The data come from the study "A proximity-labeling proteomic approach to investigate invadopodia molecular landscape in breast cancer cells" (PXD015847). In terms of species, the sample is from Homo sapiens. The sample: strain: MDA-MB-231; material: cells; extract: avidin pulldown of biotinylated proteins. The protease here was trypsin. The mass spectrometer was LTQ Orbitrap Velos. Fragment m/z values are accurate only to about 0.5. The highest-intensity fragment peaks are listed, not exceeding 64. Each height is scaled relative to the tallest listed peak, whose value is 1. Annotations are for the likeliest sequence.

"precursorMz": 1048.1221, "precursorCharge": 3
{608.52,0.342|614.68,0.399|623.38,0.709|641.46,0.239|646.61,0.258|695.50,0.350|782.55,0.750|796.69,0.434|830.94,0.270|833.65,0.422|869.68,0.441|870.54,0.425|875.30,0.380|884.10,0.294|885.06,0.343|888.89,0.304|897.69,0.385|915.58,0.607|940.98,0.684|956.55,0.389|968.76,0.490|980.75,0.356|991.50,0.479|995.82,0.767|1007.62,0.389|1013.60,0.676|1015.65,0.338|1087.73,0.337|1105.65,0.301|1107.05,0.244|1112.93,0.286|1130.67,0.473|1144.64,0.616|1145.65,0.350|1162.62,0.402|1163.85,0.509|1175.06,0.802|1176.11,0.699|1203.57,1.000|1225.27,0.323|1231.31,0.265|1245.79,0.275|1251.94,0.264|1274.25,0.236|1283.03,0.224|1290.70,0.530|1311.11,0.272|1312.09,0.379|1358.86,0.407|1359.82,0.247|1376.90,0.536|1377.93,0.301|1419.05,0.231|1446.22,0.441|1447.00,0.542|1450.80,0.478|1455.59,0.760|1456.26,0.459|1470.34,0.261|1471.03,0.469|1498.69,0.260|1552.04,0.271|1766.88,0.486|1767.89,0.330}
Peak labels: y6 = 608.52, y7 +S = 695.50, y8 +S = 782.55, y9 +S = 869.68, y10 +S = 956.55, y12 +SS = 1130.67, y13 +C[Carbamidomethyl] = 1290.70, y14 +C[Carbamidomethyl] = 1450.80, y17 +NTT = 1766.88, y17 2+ = 884.10, y24 2+ = 1251.94, b6 = 641.46, b11 = 1162.62, b13 +TI = 1376.90, b15 2+ +NT = 796.69, b28 2+ = 1455.59, b29 2+ +S = 1498.69, b11-H2O = 1144.64, b12-H2O = 1245.79, b11-H2O isotope = 1145.65, b13 isotope = 1377.93, y17 isotope = 1767.89
Peptide call: NH[Carbamidomethyl]SSASFSSSITINTTC[Carbamidomethyl]C[Carbamidomethyl]SSSSSSSSSLSK [very low] / [Carbamidomethyl]-NHSSASFSSSITINTTC[Carbamidomethyl]C[Carbamidomethyl]SSSSSSSSSLSK [very low]
Same sequence; the site is what is uncertain.